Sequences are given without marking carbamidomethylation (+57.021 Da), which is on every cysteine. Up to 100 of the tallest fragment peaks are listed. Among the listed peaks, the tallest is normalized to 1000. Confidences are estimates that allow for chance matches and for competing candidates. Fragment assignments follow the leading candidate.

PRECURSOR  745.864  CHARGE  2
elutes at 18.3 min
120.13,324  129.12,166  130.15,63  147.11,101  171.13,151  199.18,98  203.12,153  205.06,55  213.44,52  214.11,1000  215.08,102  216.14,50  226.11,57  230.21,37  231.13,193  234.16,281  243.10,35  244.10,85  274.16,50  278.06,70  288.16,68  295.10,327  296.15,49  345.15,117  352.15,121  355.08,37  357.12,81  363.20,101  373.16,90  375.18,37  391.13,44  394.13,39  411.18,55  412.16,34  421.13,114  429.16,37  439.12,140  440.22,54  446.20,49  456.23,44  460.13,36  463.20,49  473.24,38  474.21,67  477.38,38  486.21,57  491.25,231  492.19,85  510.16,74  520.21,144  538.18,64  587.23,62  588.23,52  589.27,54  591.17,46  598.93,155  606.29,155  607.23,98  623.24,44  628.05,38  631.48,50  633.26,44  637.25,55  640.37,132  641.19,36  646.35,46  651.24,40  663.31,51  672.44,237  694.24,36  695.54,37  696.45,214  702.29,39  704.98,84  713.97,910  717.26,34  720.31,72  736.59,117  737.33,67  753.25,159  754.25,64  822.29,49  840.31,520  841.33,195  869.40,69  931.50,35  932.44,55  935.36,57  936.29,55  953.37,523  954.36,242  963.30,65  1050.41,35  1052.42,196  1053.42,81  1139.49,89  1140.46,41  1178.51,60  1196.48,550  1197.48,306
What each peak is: y1 = 147.11, y2 = 234.16, y3 = 363.20, y4 = 491.25, y5 = 606.29, y6 = 753.25, y7 = 840.31, y8 = 953.37, y9 = 1052.42, y10 = 1139.49, y11 = 1196.48, y11^2 = 598.93, y12^2 = 672.44, b2 = 295.10, b3 = 352.15, b4 = 439.12, b5 = 538.18, b6 = 651.24, y1-H2O = 129.12, y3-H2O = 345.15, y4-H2O = 473.24, y4-NH3 = 474.21, y5-NH3 = 589.27, y7-H2O = 822.29, y8-H2O = 935.36, y11-H2O = 1178.51, b4-H2O = 421.13, b5-H2O = 520.21, b6-H2O = 633.26, b7-H2O = 720.31, a4 = 411.18, a5 = 510.16, b4+i = 440.22, y4+i = 492.19, y6+i = 754.25, y7+i = 841.33, y8+i = 954.36, y9+i = 1053.42, y10+i = 1140.46, y11+i = 1197.48
Sequences that fit:
- FM[Oxidation]GSVLSFDKESK [high]
Mods: oxidation on M2 | Explained intensity: 51% | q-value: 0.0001 | Measured neutral mass: 1489.713 Da

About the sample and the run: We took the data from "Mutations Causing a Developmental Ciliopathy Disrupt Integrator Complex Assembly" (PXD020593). The study's record names Drosophila melanogaster and Homo sapiens. Conditions of this sample: strain: S2. Digested with trypsin. Instrument used: Orbitrap Fusion. The fragment scans are low resolution (about ±0.5 m/z).